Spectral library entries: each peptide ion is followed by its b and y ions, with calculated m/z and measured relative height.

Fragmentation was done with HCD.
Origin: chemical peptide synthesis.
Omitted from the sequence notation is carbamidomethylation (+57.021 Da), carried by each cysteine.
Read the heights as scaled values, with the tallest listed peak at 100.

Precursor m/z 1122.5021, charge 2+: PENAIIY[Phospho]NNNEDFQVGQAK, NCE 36
147.113 3.00 y1; 218.150 15.00 y2; 227.103 35.01 b2;
341.146 68.02 b3; 346.208 3.00 y3; 403.230 46.00 y4;
412.183 100.00 b4; 502.298 25.00 y5; 525.267 32.01 b5;
630.357 13.00 y6; 638.351 7.00 b6; 777.425 22.00 y7;
881.380 4.00 b7; 892.452 9.00 y8; 1135.538 4.00 y10;
1363.624 5.00 y12

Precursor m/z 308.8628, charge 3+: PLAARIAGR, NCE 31
175.119 21.00 y1; 211.144 3.00 b2; 232.140 3.00 y2;
286.685 2.00 y5^2; 303.178 11.00 y3; 322.204 6.00 y6^2;
357.722 64.01 y7^2; 414.264 100.00 y8^2; 416.262 17.00 y4

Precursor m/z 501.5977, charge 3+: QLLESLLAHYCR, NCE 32
175.119 13.00 y1; 242.150 12.00 b2; 318.140 47.00 y4^2;
335.150 14.00 y2; 353.658 28.00 y5^2; 355.234 4.00 b3;
410.200 35.01 y6^2; 466.742 18.99 y7^2; 498.213 58.98 y3;
510.258 64.01 y8^2; 574.779 52.98 y9^2; 631.322 40.99 y10^2;
635.272 81.01 y4; 687.864 3.00 y11^2; 706.309 100.00 y5;
819.393 45.00 y6; 932.477 6.00 y7; 1019.509 17.00 y8;
1148.552 5.00 y9

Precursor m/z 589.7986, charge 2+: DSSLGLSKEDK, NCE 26
147.113 14.00 y1; 203.066 11.00 b2; 262.140 37.01 y2;
290.098 22.00 b3; 388.711 4.00 y7^2; 391.182 6.00 y3;
403.182 7.00 b4; 445.253 17.00 y8^2; 460.204 12.00 b5;
488.769 54.98 y9^2; 519.277 7.00 y4; 532.285 52.98 y10^2;
573.288 7.00 b6; 606.309 37.01 y5; 660.320 2.00 b7;
719.393 18.01 y6; 776.415 100.00 y7; 889.499 23.00 y8;
917.457 26.00 b9; 976.531 17.00 y9; 1032.484 16.00 b10

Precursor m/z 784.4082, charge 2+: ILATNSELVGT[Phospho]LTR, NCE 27
175.119 26.00 y1; 227.175 100.00 b2; 276.167 29.00 y2;
298.213 22.00 b3; 389.251 21.00 y3; 399.260 17.00 b4;
420.223 11.00 y7^2; 585.282 22.00 y10^2; 627.286 70.02 y5;
671.324 23.00 y12^2; 727.866 18.99 y13^2; 729.378 20.00 b7;
839.439 60.01 y7; 968.481 36.01 y8; 1055.513 40.99 y9;
1169.556 46.00 y10; 1270.604 54.00 y11; 1341.641 73.00 y12

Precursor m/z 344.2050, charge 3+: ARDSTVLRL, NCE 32
132.102 4.00 y1; 228.146 7.00 b2; 288.203 70.02 y2;
343.172 24.00 b3; 401.287 100.00 y3; 430.204 18.99 b4;
500.355 31.01 y4; 531.252 27.00 b5; 601.403 3.00 y5

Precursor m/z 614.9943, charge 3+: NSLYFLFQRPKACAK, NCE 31
147.113 4.00 y1; 202.082 21.00 b2; 218.150 3.00 y2;
315.166 22.00 b3; 378.181 4.00 y3; 415.737 2.00 y7^2;
449.218 3.00 y4; 478.230 1.00 b4; 479.766 4.00 y8^2;
553.300 18.01 y9^2; 577.313 4.00 y5; 609.842 27.00 y10^2;
674.365 9.00 y6; 683.377 62.99 y11^2; 764.908 100.00 y12^2;
821.450 38.99 y13^2; 830.466 2.00 y7; 864.966 10.00 y14^2;
958.525 3.00 y8; 1105.594 5.00 y9; 1218.678 2.00 y10

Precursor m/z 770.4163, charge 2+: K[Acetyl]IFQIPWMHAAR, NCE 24
175.119 5.00 y1; 284.197 18.01 b2; 431.265 4.00 b3;
454.252 3.00 y4; 555.287 3.00 y9^2; 559.324 26.00 b4;
628.821 15.00 y10^2; 672.408 26.00 b5; 868.425 100.00 y7;
981.509 18.01 y8; 1109.567 13.00 y9; 1256.636 28.00 y10

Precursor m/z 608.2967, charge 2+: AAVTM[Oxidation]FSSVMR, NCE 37
143.081 23.00 b2; 175.119 23.00 y1; 242.150 11.00 b3;
306.159 12.00 y2; 343.198 5.00 b4; 487.725 6.00 y8^2;
492.260 18.99 y4; 579.292 54.00 y5; 724.333 2.00 b7;
726.360 100.00 y6; 873.396 20.00 y7; 910.434 81.98 b9;
974.443 23.00 y8; 1073.512 2.00 y9

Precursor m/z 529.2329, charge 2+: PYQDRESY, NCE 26
182.081 10.00 y1; 261.123 60.01 b2; 389.182 20.00 b3;
438.696 39.99 b7^2; 554.257 10.00 y4; 669.284 30.00 y5;
797.342 100.00 y6; 960.406 60.01 y7

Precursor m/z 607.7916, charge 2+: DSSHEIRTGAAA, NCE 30
161.092 18.99 y2; 203.066 9.00 b2; 427.157 24.00 b4;
463.246 100.00 y9^2; 492.231 20.00 b9^2; 506.762 58.01 y10^2;
527.749 75.00 b10^2; 546.299 36.01 y6; 550.278 47.00 y11^2;
556.200 37.99 b5; 563.268 79.98 b11^2; 659.383 68.02 y7;
669.284 8.00 b6; 788.426 91.02 y8; 825.385 8.00 b7;
925.485 26.00 y9; 983.454 5.00 b9; 1012.517 8.00 y10;
1054.491 11.00 b10

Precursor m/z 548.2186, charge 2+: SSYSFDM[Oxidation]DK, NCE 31
147.113 4.00 y1; 175.071 29.00 b2; 262.140 7.00 y2;
338.135 4.00 b3; 409.175 16.00 y3; 425.167 2.00 b4;
461.187 9.00 y7^2; 524.202 22.00 y4; 671.271 47.00 y5;
758.303 100.00 y6; 921.366 37.01 y7; 1008.398 4.00 y8

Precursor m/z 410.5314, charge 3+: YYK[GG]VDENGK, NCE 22
147.113 3.00 y1; 204.134 8.00 y2; 281.627 7.00 y5^2;
285.140 17.00 b3^2; 318.177 17.00 y3; 327.134 23.00 b2;
331.161 5.00 y6^2; 334.674 8.00 b4^2; 392.187 18.99 b5^2;
447.220 28.00 y4; 452.230 83.01 y7^2; 533.762 54.98 y8^2;
562.247 100.00 y5; 569.272 22.00 b3; 661.315 35.01 y6;
668.340 3.00 b4; 783.367 1.00 b5